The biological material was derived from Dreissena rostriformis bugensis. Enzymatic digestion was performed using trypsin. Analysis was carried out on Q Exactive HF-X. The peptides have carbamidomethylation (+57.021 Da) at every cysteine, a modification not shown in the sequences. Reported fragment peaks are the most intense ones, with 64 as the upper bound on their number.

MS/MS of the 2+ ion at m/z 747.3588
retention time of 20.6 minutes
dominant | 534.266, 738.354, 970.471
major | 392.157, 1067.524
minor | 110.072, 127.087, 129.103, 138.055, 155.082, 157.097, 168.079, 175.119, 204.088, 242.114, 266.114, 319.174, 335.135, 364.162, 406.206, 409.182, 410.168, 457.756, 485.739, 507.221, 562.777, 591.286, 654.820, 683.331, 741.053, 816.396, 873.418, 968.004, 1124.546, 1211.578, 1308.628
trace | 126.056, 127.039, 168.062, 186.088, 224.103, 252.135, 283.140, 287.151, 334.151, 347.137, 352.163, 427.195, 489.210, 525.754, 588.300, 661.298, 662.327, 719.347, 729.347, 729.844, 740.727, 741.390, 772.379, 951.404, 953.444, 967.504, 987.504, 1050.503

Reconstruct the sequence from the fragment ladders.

A precursor at m/z 747.3588 with charge 2+ means a neutral mass of 1492.703 Da.

y series, read from the C-terminus, starting from water plus a proton (19.018):
y1 175.119: +156.101 = R
y3 319.174: +144.055 = possibly G + S (order not shown)
y4 406.206: +87.032 = S
y5 534.266: +128.060 = Q
y6 591.286: +57.020 = G
y7 719.347: +128.061 = Q
y8 816.396: +97.049 = P
y9 873.418: +57.022 = G
y10 970.471: +97.053 = P
y11 1067.524: +97.053 = P
y12 1124.546: +57.022 = G
y13 1211.578: +87.032 = S
y14 1308.628: +97.050 = P
Step from the final y ion to the whole peptide (MH+): 185.08 = possibly A + N, or G + Q (order not shown)

Here is the b series, read from the N-terminus and starting from a proton (1.007):
b2 186.088: +185.081 = possibly A + N, or G + Q (order not shown)
b3 283.140: +97.052 = P
b5 427.195: +144.055 = possibly G + S (order not shown)

These steps get as far as [185.081 Da]PSGPPGPQGQS[144.055 Da]R, leaving the gaps open.

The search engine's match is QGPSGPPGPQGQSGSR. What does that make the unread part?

The gap of 185.081 is QG, calculated 185.080.
The gap of 144.055 is GS, calculated 144.053.
Peptide mass: 1492.702 Da (calculated).

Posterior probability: 0.99
Peak annotations:
y1+	175.12
y3+	319.17
y4+	406.21
y5+	534.27
y6+	591.29
y7+	719.35
y8+	816.40
y9+	873.42
y10+	970.47
y10++	485.74
y11+	1067.52
y12+	1124.55
y12++	562.78
y13+	1211.58
y14+	1308.63
y14++	654.82
y15++	683.33
b2+	186.09
b3+	283.14
b5+	427.20
y10-NH3+	953.44
y11-NH3+	1050.50
y11-NH3++	525.75
b2-H2O+	168.08
b3-NH3+	266.11
b4-H2O+	352.16
b5-H2O+	409.18
b5-NH3+	410.17
b6-NH3+	507.22
b8-NH3+	661.30
prec-H2O++	738.35
GP-CO internal	127.09
GP internal	155.08
GPS-H2O internal	224.10
GPS internal	242.11
GPP internal	252.14